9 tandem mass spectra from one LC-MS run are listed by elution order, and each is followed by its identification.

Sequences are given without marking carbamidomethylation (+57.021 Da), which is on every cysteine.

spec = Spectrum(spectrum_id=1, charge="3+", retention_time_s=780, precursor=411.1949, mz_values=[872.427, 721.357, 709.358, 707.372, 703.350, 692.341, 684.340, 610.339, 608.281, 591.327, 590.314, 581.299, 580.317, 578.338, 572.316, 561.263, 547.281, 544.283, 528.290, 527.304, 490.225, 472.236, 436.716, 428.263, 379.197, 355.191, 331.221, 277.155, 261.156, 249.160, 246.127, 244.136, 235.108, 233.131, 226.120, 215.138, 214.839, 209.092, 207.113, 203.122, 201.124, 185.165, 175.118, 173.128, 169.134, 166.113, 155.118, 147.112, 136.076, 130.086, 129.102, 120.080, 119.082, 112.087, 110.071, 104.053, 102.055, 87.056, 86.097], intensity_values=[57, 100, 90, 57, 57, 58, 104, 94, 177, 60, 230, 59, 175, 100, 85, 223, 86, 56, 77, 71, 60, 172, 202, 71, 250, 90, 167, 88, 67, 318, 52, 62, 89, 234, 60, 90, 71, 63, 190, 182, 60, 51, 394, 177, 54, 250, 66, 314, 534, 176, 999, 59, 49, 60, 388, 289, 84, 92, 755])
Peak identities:
- 147.112: y1
- 580.317: y4
- 709.358: y5
- 355.191: y5^2+
- 872.427: y6
- 436.716: y6^2+
- 472.236: y7^2+
- 129.102: y1-H2O
- 130.086: y1-NH3
- 692.341: y5-NH3
- 87.056: a1
- 102.055: Imm-E
- 112.087: Imm-R-NH3
- 136.076: Imm-Y
First choice: NSSAYENYRK - secure, 99%
Molecular formula: C52H78N16O19
Calculated monoisotopic mass: 1230.5629 Da

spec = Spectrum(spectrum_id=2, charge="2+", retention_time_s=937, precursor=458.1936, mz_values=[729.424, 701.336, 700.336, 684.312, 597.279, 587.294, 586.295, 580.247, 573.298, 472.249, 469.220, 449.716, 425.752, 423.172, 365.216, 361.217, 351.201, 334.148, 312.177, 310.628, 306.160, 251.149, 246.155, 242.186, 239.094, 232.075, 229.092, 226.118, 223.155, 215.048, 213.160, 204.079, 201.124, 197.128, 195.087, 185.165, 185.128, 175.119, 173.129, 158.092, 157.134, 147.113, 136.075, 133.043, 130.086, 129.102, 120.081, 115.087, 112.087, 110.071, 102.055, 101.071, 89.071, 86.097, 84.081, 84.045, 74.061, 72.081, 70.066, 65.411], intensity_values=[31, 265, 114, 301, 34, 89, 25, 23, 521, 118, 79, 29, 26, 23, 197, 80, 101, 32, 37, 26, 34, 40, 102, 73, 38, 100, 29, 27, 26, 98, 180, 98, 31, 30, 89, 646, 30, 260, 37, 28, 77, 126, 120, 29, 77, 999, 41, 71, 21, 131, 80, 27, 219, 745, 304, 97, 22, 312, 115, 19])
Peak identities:
- 175.119: y1
- 306.160: y2
- 469.220: y3
- 597.279: y4
- 684.312: y5
- 232.075: b2
- 158.092: y1-NH3
- 580.247: y4-NH3
- 334.148: y5-NH3^2+
- 204.079: a2
- 84.045: Imm-Q-NH3
- 101.071: Imm-Q
- 112.087: Imm-R-NH3
- 133.043: Imm-C(cam)
- 136.075: Imm-Y
First choice: ACSQYMR - probable, 90%
Molecular formula: C36H58N12O12S2
Calculated monoisotopic mass: 914.3739 Da

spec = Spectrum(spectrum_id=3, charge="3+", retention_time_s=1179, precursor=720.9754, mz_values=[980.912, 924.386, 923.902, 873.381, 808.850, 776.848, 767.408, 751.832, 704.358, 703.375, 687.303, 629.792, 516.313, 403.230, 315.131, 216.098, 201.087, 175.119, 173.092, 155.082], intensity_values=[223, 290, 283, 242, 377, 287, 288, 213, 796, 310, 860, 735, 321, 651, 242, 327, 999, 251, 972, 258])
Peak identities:
- 175.119: y1
- 403.230: y3
- 516.313: y4
- 767.408: y6
- 629.792: y10^2+
- 687.303: y11^2+
- 751.832: y12^2+
- 808.850: y13^2+
- 873.381: y14^2+
- 923.902: y15^2+
- 980.912: y16^2+
- 201.087: b2
- 315.131: b3
- 776.848: y13-CH4SO^2+
- 173.092: a2
- 216.098: int(NT)
First choice: AENTENEDTENM[+15.9949]NHIVER - secure, 99%
Molecular formula: C84H133N27O38S
Calculated monoisotopic mass: 2159.9026 Da
Taxon: Nasonia vitripennis

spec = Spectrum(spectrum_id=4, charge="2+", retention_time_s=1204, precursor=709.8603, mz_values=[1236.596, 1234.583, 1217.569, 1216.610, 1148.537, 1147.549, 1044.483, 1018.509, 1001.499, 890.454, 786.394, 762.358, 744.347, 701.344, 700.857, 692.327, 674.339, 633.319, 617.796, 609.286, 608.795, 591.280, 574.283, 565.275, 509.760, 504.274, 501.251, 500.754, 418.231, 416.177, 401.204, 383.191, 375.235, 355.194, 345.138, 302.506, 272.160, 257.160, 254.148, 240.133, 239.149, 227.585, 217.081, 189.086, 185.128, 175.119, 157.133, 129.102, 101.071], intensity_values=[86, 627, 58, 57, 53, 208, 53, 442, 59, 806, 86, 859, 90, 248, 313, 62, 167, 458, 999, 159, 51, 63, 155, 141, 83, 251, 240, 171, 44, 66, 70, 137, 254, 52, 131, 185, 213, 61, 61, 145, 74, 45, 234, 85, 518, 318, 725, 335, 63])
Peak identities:
- 175.119: y1
- 375.235: y3
- 504.274: y4
- 633.319: y5
- 762.358: y6
- 890.454: y7
- 1018.509: y8
- 509.760: y8^2+
- 1147.549: y9
- 574.283: y9^2+
- 1234.583: y10
- 617.796: y10^2+
- 674.339: y11^2+
- 185.128: b2
- 272.160: b3
- 401.204: b4
- 786.394: b7
- 1044.483: b9
- 744.347: y6-H2O
- 1001.499: y8-NH3
- 500.754: y8-H2O^2+
- 501.251: y8-NH3^2+
- 565.275: y9-H2O^2+
- 1217.569: y10-NH3
- 608.795: y10-H2O^2+
- 609.286: y10-NH3^2+
- 254.148: b3-H2O
- 383.191: b4-H2O
- 157.133: a2
- 700.857: precursor-H2O^2+
- 701.344: precursor-NH3^2+
- 189.086: int(SE-CO)
- 217.081: int(SE)
- 257.160: int(QK)
- 345.138: int(SEQ)
- 101.071: Imm-Q
First choice: ALSEQKEEESIR - secure, 99%
Molecular formula: C58H99N17O24
Calculated monoisotopic mass: 1417.7049 Da
Taxon: Nasonia vitripennis

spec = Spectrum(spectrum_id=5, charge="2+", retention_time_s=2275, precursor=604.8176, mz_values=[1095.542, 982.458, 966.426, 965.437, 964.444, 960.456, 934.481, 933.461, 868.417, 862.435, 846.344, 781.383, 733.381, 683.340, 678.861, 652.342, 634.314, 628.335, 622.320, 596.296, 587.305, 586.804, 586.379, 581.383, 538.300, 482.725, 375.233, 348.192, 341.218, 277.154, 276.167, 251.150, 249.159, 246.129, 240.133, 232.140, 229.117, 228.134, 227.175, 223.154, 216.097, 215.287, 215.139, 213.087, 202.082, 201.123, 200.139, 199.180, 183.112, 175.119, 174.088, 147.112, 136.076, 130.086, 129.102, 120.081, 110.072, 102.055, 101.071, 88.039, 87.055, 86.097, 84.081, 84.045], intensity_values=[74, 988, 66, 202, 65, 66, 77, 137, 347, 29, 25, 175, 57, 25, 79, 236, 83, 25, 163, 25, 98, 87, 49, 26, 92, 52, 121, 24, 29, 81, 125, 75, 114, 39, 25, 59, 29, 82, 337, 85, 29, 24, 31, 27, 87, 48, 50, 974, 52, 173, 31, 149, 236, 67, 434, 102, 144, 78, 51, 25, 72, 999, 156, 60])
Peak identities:
- 175.119: y1
- 276.167: y2
- 375.233: y3
- 538.300: y4
- 652.342: y5
- 781.383: y6
- 868.417: y7
- 982.458: y8
- 1095.542: y9
- 227.175: b2
- 341.218: b3
- 933.461: b8
- 964.444: y8-H2O
- 965.437: y8-NH3
- 482.725: y8-H2O^2+
- 199.180: a2
- 174.088: int(NS-CO)
- 183.112: int(VT-H2O)
- 200.139: int(LN-CO)
- 201.123: int(VT)
- 202.082: int(NS)
- 228.134: int(LN)
- 84.045: Imm-E-H2O
- 86.097: Imm-L/I
- 87.055: Imm-N
- 102.055: Imm-E
- 136.076: Imm-Y
First choice: LLNSENYVTR - secure, 99%
Molecular formula: C52H85N15O18
Calculated monoisotopic mass: 1207.6197 Da
Taxon: Nasonia vitripennis

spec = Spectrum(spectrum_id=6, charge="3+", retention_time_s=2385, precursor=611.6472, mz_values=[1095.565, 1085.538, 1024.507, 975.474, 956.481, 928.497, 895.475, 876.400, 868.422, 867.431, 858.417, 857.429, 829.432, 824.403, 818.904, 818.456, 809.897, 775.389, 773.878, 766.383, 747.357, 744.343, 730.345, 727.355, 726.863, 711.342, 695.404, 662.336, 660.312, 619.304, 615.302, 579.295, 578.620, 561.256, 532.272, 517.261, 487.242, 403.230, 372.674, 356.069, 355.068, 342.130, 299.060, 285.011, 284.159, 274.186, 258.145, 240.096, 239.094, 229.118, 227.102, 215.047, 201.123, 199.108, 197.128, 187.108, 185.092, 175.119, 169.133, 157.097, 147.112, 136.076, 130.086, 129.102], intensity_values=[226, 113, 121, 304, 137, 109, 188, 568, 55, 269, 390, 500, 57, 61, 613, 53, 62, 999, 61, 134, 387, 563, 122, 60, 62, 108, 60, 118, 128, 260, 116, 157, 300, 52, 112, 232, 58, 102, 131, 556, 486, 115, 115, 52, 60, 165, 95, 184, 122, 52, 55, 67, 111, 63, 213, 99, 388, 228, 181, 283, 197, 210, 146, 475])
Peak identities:
- 147.112: y1
- 695.404: y5
- 1095.565: y9
- 662.336: y11^2+
- 726.863: y12^2+
- 775.389: y13^2+
- 517.261: y13^3+
- 818.904: y14^2+
- 867.431: y15^2+
- 578.620: y15^3+
- 197.128: b2
- 284.159: b3
- 129.102: y1-H2O
- 130.086: y1-NH3
- 258.145: y2-H2O
- 766.383: y13-H2O^2+
- 809.897: y14-H2O^2+
- 169.133: a2
- 342.130: int(PED)
- 136.076: Imm-Y
First choice: VPSPEDIAEAEKYKEK - secure, 99%
Molecular formula: C81H129N19O29
Calculated monoisotopic mass: 1831.9204 Da
Taxon: Nasonia vitripennis

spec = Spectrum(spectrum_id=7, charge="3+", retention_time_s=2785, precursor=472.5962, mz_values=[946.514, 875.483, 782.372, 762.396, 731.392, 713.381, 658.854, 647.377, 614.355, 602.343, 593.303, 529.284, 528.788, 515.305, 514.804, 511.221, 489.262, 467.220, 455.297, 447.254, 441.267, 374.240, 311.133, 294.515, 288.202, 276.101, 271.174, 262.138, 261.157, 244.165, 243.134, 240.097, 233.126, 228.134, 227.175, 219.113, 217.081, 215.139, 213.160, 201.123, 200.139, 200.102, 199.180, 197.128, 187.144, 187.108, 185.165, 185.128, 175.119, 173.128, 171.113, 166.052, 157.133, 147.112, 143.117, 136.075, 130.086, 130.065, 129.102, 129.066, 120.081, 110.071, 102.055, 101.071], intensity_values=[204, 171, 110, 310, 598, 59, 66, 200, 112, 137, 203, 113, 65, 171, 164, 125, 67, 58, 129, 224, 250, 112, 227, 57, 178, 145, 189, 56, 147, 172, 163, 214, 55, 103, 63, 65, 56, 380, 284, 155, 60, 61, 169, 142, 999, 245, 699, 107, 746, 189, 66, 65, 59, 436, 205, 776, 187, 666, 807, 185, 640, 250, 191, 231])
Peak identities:
- 147.112: y1
- 262.138: y2
- 447.254: y4
- 647.377: y6
- 762.396: y7
- 875.483: y8
- 946.514: y9
- 658.854: y12^2+
- 213.160: b2
- 129.102: y1-H2O
- 130.086: y1-NH3
- 187.108: y3-NH3^2+
- 528.788: y10-H2O^2+
- 529.284: y10-NH3^2+
- 593.303: y11-H2O^2+
- 185.165: a2
- 101.071: Imm-Q
- 102.055: Imm-E
First choice: VLEQALDSIGKDK - secure, 99%
Molecular formula: C61H106N16O22
Calculated monoisotopic mass: 1414.7668 Da

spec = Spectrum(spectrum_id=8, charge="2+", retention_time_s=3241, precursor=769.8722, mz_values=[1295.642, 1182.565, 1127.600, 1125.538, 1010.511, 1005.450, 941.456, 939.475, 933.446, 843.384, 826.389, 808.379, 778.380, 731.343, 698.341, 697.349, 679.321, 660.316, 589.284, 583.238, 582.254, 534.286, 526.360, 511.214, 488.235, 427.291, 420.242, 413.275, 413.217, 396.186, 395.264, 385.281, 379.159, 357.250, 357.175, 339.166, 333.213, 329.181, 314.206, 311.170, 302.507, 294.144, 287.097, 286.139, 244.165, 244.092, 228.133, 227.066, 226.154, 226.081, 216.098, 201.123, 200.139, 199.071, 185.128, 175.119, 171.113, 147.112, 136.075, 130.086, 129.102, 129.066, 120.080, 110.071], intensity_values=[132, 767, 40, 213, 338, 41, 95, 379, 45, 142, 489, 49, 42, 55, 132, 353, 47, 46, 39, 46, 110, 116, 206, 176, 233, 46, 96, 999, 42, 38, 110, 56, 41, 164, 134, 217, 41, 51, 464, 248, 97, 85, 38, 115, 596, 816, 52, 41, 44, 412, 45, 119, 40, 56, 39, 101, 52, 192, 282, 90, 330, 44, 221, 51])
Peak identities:
- 147.112: y1
- 333.213: y3
- 420.242: y4
- 534.286: y5
- 697.349: y6
- 826.389: y7
- 939.475: y8
- 1010.511: y9
- 1125.538: y10
- 1182.565: y11
- 1295.642: y12
- 244.092: b2
- 357.175: b3
- 1005.450: b9
- 129.102: y1-H2O
- 130.086: y1-NH3
- 808.379: y7-H2O
- 226.081: b2-H2O
- 227.066: b2-NH3
- 339.166: b3-H2O
- 396.186: b4-H2O
- 511.214: b5-H2O
- 582.254: b6-H2O
- 583.238: b6-NH3
- 216.098: a2
- 329.181: a3
- 171.113: int(IG)
- 185.128: int(AL)
- 200.139: int(NI-CO)
- 228.133: int(NI)
- 286.139: int(IGD)
- 136.075: Imm-Y
First choice: ENIGDALEYNSSVK - secure, 99%
Molecular formula: C65H103N17O26
Calculated monoisotopic mass: 1537.7260 Da
Taxon: Nasonia vitripennis

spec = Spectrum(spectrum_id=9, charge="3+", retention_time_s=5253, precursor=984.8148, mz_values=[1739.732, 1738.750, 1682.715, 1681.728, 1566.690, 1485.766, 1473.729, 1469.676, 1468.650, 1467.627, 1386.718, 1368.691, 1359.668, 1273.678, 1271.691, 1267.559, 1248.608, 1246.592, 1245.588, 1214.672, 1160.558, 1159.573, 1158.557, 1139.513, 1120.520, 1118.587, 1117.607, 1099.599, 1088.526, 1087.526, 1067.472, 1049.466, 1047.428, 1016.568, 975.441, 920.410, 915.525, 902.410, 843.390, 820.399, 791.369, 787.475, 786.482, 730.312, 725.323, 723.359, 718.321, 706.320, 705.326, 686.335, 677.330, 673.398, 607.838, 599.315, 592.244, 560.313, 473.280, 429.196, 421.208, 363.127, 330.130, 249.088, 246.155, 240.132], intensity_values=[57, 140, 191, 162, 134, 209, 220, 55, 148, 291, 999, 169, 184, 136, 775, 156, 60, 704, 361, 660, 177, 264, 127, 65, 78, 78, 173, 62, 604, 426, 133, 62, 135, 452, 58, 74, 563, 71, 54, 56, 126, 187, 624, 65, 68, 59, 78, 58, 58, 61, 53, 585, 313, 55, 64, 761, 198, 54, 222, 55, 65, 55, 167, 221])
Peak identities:
- 246.155: y2
- 473.280: y4
- 560.313: y5
- 673.398: y6
- 786.482: y7
- 915.525: y8
- 1016.568: y9
- 1117.607: y10
- 1214.672: y11
- 607.838: y11^2+
- 1271.691: y12
- 1386.718: y13
- 1485.766: y14
- 421.208: b3
- 791.369: b6
- 920.410: b7
- 1067.472: b8
- 1267.559: b10
- 1467.627: b12
- 1566.690: b13
- 1681.728: b14
- 1738.750: b15
- 1099.599: y10-H2O
- 1368.691: y13-H2O
- 240.132: b2-H2O
- 686.335: b5-H2O
- 902.410: b7-H2O
- 1049.466: b8-H2O
- 725.323: b12-H2O^2+
- 330.130: int(AEE)
- 429.196: int(EEAV)
- 718.321: int(PWSEFA)
First choice: EKYPWSEFAEEAVDGPTTELLSNLAR - secure, 99%
Molecular formula: C132H198N32O45
Calculated monoisotopic mass: 2951.4189 Da

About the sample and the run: Taxon: Nasonia vitripennis. Protease for the digest: trypsin. Analysis was carried out on Q Exactive HF.